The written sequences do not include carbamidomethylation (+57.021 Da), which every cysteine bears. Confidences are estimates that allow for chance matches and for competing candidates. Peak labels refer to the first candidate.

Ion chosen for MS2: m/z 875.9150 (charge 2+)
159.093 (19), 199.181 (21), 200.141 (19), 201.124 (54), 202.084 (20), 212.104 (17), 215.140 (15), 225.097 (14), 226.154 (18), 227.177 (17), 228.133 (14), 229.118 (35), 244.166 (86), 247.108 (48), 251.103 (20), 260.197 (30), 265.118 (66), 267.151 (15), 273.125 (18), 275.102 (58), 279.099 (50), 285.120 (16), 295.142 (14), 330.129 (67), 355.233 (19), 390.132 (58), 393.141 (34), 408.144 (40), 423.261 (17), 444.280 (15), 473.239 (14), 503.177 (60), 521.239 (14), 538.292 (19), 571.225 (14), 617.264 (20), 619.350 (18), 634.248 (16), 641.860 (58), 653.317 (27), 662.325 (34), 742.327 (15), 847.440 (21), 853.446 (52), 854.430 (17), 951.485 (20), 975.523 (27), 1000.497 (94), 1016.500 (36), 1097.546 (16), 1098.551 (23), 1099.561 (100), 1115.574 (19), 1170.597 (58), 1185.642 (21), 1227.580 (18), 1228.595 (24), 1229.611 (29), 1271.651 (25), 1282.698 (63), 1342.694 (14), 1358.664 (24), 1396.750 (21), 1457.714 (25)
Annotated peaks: 260.197: y2 +IK; 423.261: y3 +Y; 538.292: y4 +D; 653.317: y5 +D; 853.446: y7 +SI; 1000.497: y8 +F; 1099.561: y9 +V; 1170.597: y10 +A; 1271.651: y11 +T; 1358.664: y12 +S; 279.099: b2 +YD; 393.141: b3 +N; 634.248: b6-H2O; 251.103: a2
Proposed sequence: YDNSTAVFSIDDYIK
ID confidence: very strong, 99%
Modifications: none; Calculated monoisotopic mass: 1749.8097 Da; Error: +3.3 ppm; Matched intensity: 28%; Residues the ladder does not order: Y1-D2, S9-I10, I14-K15

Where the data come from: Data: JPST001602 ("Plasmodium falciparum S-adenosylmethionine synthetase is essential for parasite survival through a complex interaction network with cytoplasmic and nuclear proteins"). Biotin labelling (50 µM); streptavidin bead enrichment; SP3 tryptic digestion; nanoLC on HSS-T3 C18 with a 40-min gradient; Orbitrap Exploris 480 positive-mode DDA Top10; label-free quantification in MaxQuant; three technical replicates. Conditions of this sample: organism: Plasmodium falciparum; strain: NF54; extract: streptavidin pull-down of biotinylated proteins; method: nanoLC-MS/MS Orbitrap Exploris 480 DDA positive mode. Digest: trypsin. Tandem mass spectra were obtained by HCD.